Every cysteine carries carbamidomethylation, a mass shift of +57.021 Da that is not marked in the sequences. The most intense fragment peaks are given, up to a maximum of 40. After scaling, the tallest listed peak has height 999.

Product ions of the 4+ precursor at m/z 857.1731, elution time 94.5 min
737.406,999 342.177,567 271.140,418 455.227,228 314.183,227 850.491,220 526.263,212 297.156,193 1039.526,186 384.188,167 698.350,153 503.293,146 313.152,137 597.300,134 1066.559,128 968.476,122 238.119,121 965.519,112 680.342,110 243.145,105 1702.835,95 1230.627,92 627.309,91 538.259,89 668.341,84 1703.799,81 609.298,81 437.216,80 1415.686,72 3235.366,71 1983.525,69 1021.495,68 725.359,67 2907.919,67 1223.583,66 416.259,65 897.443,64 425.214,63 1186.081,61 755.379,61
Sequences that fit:
- (ac)-AAAGAAAAPATPTEAASQPTPRPDHGHGHSPGSAIR - tentative, 60%
Precursor neutral mass: 3424.663 Da
What each peak is: {"b3-H2O": 238.12, "y5-H2O(2+)": 243.15, "int AAGA": 271.14, "b4": 313.15, "b5": 384.19, "b6-H2O": 437.22, "b6": 455.23, "y5": 503.29, "b7": 526.26, "b8": 597.30, "y24-NH3(2+)": 1223.58}

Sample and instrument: organism=Chlamydomonas reinhardtii. Enzyme: trypsin. The instrument in this experiment was Q Exactive.